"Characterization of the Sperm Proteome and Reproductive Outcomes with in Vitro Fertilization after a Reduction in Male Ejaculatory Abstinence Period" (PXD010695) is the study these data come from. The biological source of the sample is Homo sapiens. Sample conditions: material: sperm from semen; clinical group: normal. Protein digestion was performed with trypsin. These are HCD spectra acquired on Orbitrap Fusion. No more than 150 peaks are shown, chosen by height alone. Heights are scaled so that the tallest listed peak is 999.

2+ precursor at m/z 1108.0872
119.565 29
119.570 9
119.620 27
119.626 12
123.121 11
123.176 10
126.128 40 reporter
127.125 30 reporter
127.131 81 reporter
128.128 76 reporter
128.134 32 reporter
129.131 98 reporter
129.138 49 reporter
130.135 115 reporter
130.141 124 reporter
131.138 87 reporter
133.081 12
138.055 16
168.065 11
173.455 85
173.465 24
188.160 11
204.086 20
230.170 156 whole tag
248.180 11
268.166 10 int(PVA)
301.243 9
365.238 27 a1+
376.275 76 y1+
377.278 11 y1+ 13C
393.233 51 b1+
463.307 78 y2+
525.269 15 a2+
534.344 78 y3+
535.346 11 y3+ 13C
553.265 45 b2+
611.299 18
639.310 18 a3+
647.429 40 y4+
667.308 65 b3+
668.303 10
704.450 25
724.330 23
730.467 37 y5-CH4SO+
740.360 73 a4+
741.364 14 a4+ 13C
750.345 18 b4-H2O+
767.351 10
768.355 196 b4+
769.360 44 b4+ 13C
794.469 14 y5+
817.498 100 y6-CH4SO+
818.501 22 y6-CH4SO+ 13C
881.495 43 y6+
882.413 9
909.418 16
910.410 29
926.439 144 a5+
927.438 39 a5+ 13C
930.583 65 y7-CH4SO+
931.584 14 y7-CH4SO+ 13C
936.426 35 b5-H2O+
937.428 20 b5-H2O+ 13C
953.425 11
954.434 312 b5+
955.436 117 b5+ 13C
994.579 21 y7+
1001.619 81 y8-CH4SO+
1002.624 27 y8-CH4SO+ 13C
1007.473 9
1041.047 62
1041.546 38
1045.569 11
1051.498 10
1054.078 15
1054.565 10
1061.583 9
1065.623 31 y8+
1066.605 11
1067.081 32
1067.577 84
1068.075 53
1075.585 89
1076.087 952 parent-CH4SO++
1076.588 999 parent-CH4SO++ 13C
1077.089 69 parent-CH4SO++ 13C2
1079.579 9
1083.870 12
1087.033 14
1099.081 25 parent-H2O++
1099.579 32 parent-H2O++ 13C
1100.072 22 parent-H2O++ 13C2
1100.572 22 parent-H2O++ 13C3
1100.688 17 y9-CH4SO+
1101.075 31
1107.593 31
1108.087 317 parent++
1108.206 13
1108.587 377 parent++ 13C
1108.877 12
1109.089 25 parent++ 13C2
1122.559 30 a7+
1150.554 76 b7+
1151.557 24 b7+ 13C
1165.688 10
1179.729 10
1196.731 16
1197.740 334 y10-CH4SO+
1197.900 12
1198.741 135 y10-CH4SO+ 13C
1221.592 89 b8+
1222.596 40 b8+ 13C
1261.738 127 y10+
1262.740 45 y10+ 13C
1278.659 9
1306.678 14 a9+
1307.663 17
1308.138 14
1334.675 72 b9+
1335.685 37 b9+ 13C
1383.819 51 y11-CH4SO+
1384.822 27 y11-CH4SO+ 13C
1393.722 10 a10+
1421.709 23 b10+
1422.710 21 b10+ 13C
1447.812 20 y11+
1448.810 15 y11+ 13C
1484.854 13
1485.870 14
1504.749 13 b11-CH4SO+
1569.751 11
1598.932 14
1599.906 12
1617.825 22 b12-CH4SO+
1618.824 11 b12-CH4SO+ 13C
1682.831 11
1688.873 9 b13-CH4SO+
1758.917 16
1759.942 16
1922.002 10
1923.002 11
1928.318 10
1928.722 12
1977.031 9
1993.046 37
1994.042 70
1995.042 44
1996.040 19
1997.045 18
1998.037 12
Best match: [TMT6plex]-YC[Carbamidomethyl]NTWPVAISM[Oxidation]LASK[TMT6plex]
Est. probability: 99%
Mass error: +0.7 ppm | Cleavages seen: 13 of 14 | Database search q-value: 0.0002 | Precursor neutral mass: 2214.160 Da